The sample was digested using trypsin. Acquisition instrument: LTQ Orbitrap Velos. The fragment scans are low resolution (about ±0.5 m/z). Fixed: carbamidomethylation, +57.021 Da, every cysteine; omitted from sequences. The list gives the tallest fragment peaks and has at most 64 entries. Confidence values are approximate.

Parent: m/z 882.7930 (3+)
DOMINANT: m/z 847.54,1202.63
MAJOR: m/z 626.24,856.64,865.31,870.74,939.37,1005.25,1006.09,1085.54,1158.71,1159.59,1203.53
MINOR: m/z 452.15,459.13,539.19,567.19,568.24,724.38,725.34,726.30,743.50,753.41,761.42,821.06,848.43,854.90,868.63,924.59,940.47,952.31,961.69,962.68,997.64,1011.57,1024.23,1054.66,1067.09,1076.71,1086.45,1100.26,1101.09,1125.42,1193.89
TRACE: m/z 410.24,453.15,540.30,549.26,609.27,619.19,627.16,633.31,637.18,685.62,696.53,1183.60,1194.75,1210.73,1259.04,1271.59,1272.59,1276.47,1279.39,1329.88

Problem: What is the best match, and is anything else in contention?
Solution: {"NQSFCPTVNLDK(+4.03)LWTLVSEQTR(+6.02)": "very high, 99%"}

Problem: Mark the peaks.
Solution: 1202.63 y20++; 1085.54 y18++; 1159.59 y19++; 939.37 y8; 626.24 y5; 854.90 b14++; 725.34 y6; 961.69 b16++; 1054.66 b18++; 1076.71 y18-H2O++; 1125.42 y9; 539.19 y4; 940.47 y8 13C; 761.42 b13++; 726.30 y6 13C; 459.13 b4-H2O; 743.50 y12++; 627.16 y5 13C; 1276.47 b11; 637.18 b5; 410.24 y3; 619.19 b5-H2O; 540.30 y4 13C

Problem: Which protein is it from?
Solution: Large ribosomal subunit protein uL15 (RPL27A, P46776), residues 66 to 87.

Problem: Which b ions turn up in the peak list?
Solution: b5, b11, b13, b14, b16 and b18.

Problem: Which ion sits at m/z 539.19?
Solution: m/z 539.19 is assigned as y4, that is, the last 4 residues (EQTR), charge 1+.